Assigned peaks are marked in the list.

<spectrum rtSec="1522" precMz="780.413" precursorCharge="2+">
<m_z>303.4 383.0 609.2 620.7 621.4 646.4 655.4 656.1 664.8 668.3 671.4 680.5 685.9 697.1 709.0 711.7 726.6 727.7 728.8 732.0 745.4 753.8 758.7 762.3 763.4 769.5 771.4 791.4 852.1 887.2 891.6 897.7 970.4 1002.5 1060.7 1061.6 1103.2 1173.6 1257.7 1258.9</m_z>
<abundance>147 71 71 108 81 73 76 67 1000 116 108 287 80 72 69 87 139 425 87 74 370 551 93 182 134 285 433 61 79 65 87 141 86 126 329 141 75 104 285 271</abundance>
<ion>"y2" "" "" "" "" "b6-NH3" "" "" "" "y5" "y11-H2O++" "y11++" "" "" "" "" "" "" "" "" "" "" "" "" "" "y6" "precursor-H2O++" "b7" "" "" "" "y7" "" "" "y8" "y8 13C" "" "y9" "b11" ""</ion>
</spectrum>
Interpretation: TVSVIYQTHLDQR
Probability correct: 99%
Elemental formula: C68H110N20O22
Monoisotopic mass: 1558.8104 Da
Intensity explained: 35%
Backbone bonds with an ion: 7 of 12
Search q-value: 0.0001

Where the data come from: The sample originates from Eubacterium limosum. Conditions of this sample: strain: ATCC 8486; genome: CP019962.1; material: cells; treatment: gamma-butyrobetaine as growth substrate; dose: 50 mM; medium: defined anaerobic low salt medium. Digestion of the proteins employed trypsin. The experiment used Orbitrap Fusion as its mass spectrometer. Expect fragment mass errors of up to 0.5 m/z.